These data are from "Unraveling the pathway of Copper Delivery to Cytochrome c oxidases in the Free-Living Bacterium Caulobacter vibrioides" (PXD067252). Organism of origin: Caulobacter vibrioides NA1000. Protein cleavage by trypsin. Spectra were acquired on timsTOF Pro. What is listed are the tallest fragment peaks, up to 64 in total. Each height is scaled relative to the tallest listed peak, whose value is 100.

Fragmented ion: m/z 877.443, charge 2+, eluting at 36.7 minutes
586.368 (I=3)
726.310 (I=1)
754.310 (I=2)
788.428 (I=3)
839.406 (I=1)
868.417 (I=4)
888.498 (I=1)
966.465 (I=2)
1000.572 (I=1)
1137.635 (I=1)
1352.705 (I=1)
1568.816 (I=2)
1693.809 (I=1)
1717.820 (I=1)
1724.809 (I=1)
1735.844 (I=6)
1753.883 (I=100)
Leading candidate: ANNTTDHLVSDINALR
Estimated confidence: 90%
PTMs: none
Theoretical neutral mass: 1752.8755 Da
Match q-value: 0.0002
Organism: Caulobacter vibrioides
Precursor neutral mass: 1752.871 Da
Annotation: 586.368 -> y5 | 754.310 -> b7 | 788.428 -> y7 | 966.465 -> b9 | 1000.572 -> y9 | 1137.635 -> y10 | 1568.816 -> y14 | 1753.883 -> parent